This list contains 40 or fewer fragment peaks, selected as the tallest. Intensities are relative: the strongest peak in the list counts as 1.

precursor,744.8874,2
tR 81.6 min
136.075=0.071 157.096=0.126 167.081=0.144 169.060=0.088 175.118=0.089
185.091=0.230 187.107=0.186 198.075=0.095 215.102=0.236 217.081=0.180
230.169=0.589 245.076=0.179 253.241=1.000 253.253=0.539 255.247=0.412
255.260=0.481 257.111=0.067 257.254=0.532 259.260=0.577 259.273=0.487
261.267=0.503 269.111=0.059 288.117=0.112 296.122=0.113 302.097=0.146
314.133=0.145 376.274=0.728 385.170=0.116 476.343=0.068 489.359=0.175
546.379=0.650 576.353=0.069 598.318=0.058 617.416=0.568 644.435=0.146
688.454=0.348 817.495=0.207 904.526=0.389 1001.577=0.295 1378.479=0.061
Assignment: VDEGSPSEAAGLK[TMT6plex]
Chance of being right: 0.99
Mods: a TMT 6/10/11-plex tag on K13 | Theoretical neutral mass: 1487.7670 Da | Mass error: -4.6 ppm | Share of listed intensity explained: 44% | Bond coverage: 9 of 12 | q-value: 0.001 | Protein match: Na(+)/H(+) exchange regulatory cofactor NHE-RF1 (MGAL_10B090183, A0A8B6EU84) | Protein's organism: Mytilus galloprovincialis | Observed mass: 1487.760 Da
Fragment assignments:
- a2, 187.11
- b2, 215.10
- intact tag, 230.17
- SEA internal, 288.12
- PSE-H2O internal, 296.12
- DEG internal, 302.10
- PSE internal, 314.13
- y1, 376.27
- PSEA internal, 385.17
- y2, 489.36
- y3, 546.38
- y4, 617.42
- y5, 688.45
- y6, 817.50
- y7, 904.53
- y8, 1001.58

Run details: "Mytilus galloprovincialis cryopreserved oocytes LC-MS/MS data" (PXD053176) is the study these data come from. The material is from Mytilus galloprovincialis. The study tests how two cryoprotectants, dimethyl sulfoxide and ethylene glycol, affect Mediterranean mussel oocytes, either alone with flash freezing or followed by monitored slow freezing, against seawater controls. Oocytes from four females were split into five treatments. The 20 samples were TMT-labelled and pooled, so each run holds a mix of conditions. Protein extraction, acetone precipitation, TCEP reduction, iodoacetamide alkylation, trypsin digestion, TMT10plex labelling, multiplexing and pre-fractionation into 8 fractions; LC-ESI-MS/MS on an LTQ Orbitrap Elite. Conditions of this sample: material: oocytes; multiplexed conditions: seawater control, DMSO 1.5 M, ethylene glycol 1.5 M, each cryoprotectant with flash freezing or monitored slow freezing; fraction: 1. Digestion of the proteins employed trypsin. Instrument = LTQ Orbitrap Elite.